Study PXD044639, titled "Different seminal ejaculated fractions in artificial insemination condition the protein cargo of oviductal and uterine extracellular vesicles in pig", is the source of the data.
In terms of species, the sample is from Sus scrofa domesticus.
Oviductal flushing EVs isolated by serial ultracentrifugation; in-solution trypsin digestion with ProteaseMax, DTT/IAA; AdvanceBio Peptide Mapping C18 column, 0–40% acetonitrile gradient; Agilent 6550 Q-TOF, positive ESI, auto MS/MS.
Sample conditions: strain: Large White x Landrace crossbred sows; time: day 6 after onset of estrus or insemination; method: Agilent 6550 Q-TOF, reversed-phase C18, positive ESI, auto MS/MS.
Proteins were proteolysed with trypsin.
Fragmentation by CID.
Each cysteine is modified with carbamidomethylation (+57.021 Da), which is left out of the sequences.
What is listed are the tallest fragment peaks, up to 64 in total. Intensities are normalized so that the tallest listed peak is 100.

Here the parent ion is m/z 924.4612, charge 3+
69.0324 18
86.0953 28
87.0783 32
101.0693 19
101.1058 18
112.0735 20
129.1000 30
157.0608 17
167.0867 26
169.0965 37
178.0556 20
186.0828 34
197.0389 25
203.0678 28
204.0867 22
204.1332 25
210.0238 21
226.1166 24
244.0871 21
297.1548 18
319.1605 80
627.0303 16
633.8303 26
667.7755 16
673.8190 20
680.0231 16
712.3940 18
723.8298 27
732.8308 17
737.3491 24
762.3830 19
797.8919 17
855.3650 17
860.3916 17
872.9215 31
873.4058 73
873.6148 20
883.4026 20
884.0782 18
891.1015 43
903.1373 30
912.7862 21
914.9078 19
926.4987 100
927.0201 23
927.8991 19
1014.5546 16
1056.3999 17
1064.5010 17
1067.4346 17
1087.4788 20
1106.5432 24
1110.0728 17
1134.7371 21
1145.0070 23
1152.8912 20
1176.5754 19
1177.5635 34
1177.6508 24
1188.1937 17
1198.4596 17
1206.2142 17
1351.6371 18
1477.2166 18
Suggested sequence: unassigned
Measured neutral mass: 2770.362 Da